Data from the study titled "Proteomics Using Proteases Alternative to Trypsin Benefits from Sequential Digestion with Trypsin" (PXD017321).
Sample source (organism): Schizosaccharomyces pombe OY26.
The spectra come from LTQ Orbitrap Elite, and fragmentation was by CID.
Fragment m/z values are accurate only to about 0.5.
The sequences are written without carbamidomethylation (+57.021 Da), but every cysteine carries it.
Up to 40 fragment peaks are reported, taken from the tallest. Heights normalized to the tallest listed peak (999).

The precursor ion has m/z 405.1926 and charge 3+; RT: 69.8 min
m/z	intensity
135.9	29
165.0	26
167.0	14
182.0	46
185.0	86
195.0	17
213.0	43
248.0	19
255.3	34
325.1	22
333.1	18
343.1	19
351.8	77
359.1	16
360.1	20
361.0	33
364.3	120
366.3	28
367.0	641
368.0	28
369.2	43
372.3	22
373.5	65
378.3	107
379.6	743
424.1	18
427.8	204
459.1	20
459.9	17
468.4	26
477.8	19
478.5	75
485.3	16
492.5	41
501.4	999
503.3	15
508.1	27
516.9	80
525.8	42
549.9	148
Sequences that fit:
* DPFSRKDWY [0.99]
PTMs: none; Elemental formula: C57H76N14O16; Calculated mass: 1212.5564 Da; Bonds covered: 5 of 8; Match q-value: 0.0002; Protein match: Small ribosomal subunit protein eS1A (rps101, Q09781); Location: 22-30; Measured neutral mass: 1212.556 Da; Residues the ladder does not order: S4-K6, D7-W8
Fragment ions: {"135.9": "Imm-Y", "182.0": "y1", "185.0": "a2", "213.0": "b2", "366.3": "b6(2+)", "367.0": "y8(3+)", "427.8": "y6(2+)", "501.4": "y7(2+)", "516.9": "b8(2+)", "549.9": "y8(2+)"}